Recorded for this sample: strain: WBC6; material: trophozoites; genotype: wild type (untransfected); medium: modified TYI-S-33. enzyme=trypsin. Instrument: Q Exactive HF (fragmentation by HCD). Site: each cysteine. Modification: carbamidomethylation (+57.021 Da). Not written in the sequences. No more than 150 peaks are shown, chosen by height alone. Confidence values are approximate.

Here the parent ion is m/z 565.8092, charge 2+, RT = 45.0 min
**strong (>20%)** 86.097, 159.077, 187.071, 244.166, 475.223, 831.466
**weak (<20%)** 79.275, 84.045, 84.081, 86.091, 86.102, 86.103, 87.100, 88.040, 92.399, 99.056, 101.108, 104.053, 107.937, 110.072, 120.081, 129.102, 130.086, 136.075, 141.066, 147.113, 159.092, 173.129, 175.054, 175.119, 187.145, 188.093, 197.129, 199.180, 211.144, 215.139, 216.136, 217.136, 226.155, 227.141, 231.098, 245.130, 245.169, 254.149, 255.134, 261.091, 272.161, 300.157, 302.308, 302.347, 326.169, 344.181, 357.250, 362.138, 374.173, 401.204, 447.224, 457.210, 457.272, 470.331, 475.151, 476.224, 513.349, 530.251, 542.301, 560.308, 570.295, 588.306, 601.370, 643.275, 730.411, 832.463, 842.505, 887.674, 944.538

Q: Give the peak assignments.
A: 84.045 = imm E-H2O; 84.081 = imm K-NH3; 86.097 = imm L/I; 87.100 = imm L/I isotope; 88.040 = a1; 101.108 = imm K; 104.053 = imm M; 129.102 = y1-H2O; 130.086 = y1-NH3; 147.113 = y1; 159.077 = a2; 187.071 = b2; 187.145 = internal IT-CO; 197.129 = internal IT-H2O; 211.144 = internal IP; 215.139 = internal IT; 217.136 = internal ML-CO; 226.155 = y2-H2O; 227.141 = y2-NH3; 231.098 = internal TE; 244.166 = y2; 245.130 = internal ML; 245.169 = y2 isotope; 261.091 = internal EM; 272.161 = a3; 300.157 = b3; 326.169 = internal ITE-H2O; 344.181 = internal ITE; 357.250 = y3; 362.138 = internal TEM; 374.173 = internal EML; 401.204 = b4; 470.331 = y4; 475.223 = internal ITEM; 476.224 = internal ITEM isotope; 530.251 = b5; 601.370 = y5; 643.275 = b6-H2O; 730.411 = y6; 831.466 = y7; 832.463 = y7 isotope; 944.538 = y8

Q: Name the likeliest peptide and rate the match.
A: {"DAITEMLIPK": "99%"}

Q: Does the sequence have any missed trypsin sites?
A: Zero.